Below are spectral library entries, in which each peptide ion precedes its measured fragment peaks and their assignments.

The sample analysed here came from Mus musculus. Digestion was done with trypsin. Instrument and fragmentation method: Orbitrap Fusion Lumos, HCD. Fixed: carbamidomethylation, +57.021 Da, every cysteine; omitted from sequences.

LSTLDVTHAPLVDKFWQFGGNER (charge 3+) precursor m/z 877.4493
m/z=120.080 | height=15 | assignment=imm F
m/z=129.102 | height=25
m/z=159.091 | height=22 | assignment=imm W
m/z=173.128 | height=8 | assignment=a2
m/z=175.119 | height=16 | assignment=y1
m/z=201.123 | height=11 | assignment=b2
m/z=209.101 | height=12 | assignment=int. HA
m/z=226.119 | height=10
m/z=239.114 | height=10 | assignment=int. TH
m/z=244.130 | height=9 | assignment=int. DK
m/z=284.161 | height=28 | assignment=b3-H2O
m/z=310.152 | height=11 | assignment=int. THA
m/z=330.166 | height=11 | assignment=int. TLD
m/z=417.200 | height=11 | assignment=int. STLD
m/z=425.235 | height=8 | assignment=b8-H2O++
m/z=432.258 | height=8
m/z=466.277 | height=23
m/z=524.250 | height=11
m/z=530.279 | height=10 | assignment=b5
m/z=532.249 | height=33 | assignment=y5
m/z=553.329 | height=9
m/z=634.813 | height=11 | assignment=y10++
m/z=679.318 | height=63 | assignment=y6
m/z=684.376 | height=8
m/z=734.388 | height=8
m/z=738.379 | height=9
m/z=789.375 | height=9 | assignment=y7-H2O
m/z=790.356 | height=13 | assignment=y7-NH3
m/z=807.376 | height=60 | assignment=y7
m/z=819.447 | height=13 | assignment=b15++
m/z=825.407 | height=10
m/z=839.448 | height=8
m/z=846.929 | height=45 | assignment=y14++
m/z=852.429 | height=9
m/z=852.936 | height=13
m/z=858.449 | height=15
m/z=867.449 | height=11 | assignment=b8
m/z=882.446 | height=24 | assignment=y15++
m/z=886.448 | height=13
m/z=909.466 | height=8
m/z=910.485 | height=8
m/z=938.492 | height=34 | assignment=b9
m/z=950.976 | height=24 | assignment=y16++
m/z=993.454 | height=100 | assignment=y8
m/z=1001.492 | height=24 | assignment=y17++
m/z=1023.503 | height=15
m/z=1051.024 | height=9 | assignment=y18++
m/z=1056.532 | height=8
m/z=1108.546 | height=26 | assignment=y19++
m/z=1136.580 | height=8
m/z=1140.520 | height=67 | assignment=y9
m/z=1148.618 | height=15 | assignment=b11
m/z=1163.572 | height=9
m/z=1220.589 | height=41
m/z=1247.688 | height=13 | assignment=b12
m/z=1259.125 | height=9 | assignment=y22++
m/z=1268.613 | height=23 | assignment=y10
m/z=1333.656 | height=13
m/z=1362.722 | height=13 | assignment=b13
m/z=1383.634 | height=31 | assignment=y11
m/z=1482.693 | height=12 | assignment=y12
m/z=1541.748 | height=9
m/z=1692.827 | height=66 | assignment=y14
m/z=1763.875 | height=14 | assignment=y15
Conf.: 99%